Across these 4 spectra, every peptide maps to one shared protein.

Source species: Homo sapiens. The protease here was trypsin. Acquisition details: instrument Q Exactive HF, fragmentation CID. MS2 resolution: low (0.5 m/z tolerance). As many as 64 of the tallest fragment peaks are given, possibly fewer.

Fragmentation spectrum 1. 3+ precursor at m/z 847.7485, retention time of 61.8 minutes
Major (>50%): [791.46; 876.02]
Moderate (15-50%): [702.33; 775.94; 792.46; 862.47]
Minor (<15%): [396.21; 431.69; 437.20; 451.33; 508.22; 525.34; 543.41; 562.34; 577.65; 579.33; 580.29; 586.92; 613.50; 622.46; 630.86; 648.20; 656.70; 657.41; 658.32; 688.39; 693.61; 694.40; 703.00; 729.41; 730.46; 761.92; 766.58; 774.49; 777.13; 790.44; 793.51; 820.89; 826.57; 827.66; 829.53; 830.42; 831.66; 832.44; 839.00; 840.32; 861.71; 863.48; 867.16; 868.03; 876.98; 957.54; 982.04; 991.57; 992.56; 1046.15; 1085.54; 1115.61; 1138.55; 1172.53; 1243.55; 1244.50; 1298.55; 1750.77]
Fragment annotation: 396.21 y4++, 451.33 y1, 525.34 b2-H2O, 562.34 y2-NH3, 579.33 y2, 586.92 b8++, 613.50 b9-H2O++, 622.46 b9++, 658.32 b3, 694.40 y3, 702.33 b10++, 729.41 b4, 774.49 y4-NH3, 775.94 b11++, 791.46 y4, 792.46 y4 isotope, 831.66 b12-H2O++ or b12-NH3++, 840.32 b12++, 862.47 y5, 863.48 y5 isotope, 867.16 b13-H2O++, 876.02 b13++, 957.54 b6, 982.04 b15++, 991.57 y6, 992.56 y6 isotope, 1046.15 b16++, 1085.54 b7, 1138.55 y7, 1172.53 b8, 1243.55 b9, 1244.50 b9 isotope, 1298.55 y8, 1750.77 b13
ID: [TMTpro]-HTDANNQSAC[Carbamidomethyl]FEAPDQK[TMTpro] (99%)

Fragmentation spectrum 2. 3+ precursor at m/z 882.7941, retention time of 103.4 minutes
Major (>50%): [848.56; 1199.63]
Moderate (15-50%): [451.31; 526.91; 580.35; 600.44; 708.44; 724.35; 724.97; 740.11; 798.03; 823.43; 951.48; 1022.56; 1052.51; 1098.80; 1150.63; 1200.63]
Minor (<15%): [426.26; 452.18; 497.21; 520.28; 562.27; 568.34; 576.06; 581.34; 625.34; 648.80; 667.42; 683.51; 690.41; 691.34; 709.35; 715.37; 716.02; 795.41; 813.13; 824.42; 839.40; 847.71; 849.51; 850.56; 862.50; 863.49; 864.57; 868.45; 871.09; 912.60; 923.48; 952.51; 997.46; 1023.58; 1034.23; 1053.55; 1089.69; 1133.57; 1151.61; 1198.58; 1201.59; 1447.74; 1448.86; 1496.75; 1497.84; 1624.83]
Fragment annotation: 451.31 y1, 452.18 y1 isotope, 520.28 b2, 526.91 b6++, 562.27 y2-H2O, 580.35 y2, 581.34 y2 isotope, 600.44 b7++, 667.42 b3, 683.51 b9-H2O++, 690.41 y3-H2O, 691.34 y3-NH3, 708.44 y3, 709.35 y3 isotope, 715.37 y11-H2O++, 724.35 y11++, 740.11 b10-H2O++, 795.41 b4, 798.03 y12++, 813.13 b11++, 823.43 y4, 824.42 y4 isotope, 839.40 b12-H2O++, 848.56 b12++, 862.50 y13++ or y5-H2O, 912.60 b14++, 923.48 b5, 951.48 y6, 952.51 y6 isotope, 1022.56 y7, 1023.58 y7 isotope, 1034.23 b16++, 1052.51 b6, 1053.55 b6 isotope, 1089.69 b17-H2O++, 1098.80 b17++, 1133.57 y8-NH3, 1150.63 y8, 1151.61 y8 isotope, 1199.63 b7, 1200.63 b7 isotope, 1447.74 y11, 1448.86 y11 isotope, 1496.75 b10, 1497.84 b10 isotope, 1624.83 b11
ID: [TMTpro]-SQFQQEFPSLQAAGDQEK[TMTpro] (99%)

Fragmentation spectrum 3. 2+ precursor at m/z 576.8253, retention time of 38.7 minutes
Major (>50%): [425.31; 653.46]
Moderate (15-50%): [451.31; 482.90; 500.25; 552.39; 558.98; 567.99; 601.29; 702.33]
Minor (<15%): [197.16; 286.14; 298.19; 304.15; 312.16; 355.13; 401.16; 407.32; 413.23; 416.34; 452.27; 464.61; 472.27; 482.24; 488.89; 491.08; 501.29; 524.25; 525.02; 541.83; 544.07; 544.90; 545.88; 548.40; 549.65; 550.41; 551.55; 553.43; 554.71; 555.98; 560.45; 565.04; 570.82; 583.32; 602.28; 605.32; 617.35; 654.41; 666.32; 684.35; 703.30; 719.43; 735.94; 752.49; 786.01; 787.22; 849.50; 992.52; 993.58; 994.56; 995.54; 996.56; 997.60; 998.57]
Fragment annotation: 286.14 b3-H2O, 304.15 b3, 401.16 b4, 416.34 y5-H2O++, 425.31 y5++, 451.31 y1, 452.27 y1 isotope, 472.27 a5, 482.24 b5-H2O, 482.90 y6++, 500.25 b5, 501.29 b5 isotope, 552.39 y2, 553.43 y2 isotope, 567.99 precursor-H2O++, 583.32 b6-H2O, 601.29 b6, 602.28 b6 isotope, 653.46 y3, 654.41 y3 isotope, 684.35 b7-H2O, 702.33 b7, 703.30 b7 isotope, 752.49 y4, 849.50 y5
ID: STDPVTTK[TMTpro] (99%)

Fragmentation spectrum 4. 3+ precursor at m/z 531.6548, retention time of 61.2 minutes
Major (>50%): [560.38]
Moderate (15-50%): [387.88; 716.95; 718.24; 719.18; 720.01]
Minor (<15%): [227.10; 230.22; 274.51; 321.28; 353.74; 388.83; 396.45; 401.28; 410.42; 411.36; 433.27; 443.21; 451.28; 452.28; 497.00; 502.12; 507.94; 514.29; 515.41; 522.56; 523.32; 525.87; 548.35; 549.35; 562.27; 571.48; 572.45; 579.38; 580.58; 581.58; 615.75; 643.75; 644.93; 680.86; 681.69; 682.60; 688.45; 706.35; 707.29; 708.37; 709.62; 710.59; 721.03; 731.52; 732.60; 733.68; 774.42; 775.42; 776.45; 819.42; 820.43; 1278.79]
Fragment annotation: 353.74 b4++, 387.88 y4++, 410.42 b5++, 451.28 y1, 514.29 b7-H2O++, 523.32 b7++, 525.87 precursor-H2O+++, 548.35 y2, 549.35 y2 isotope, 706.35 b4, 707.29 b4 isotope, 718.24 y7++, 774.42 y4, 775.42 y4 isotope, 819.42 b5, 820.43 b5 isotope
ID: SADK[TMTpro]IPEPK[TMTpro] (98%)

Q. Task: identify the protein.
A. Protein PRRC2C (PRRC2C, Q9Y520).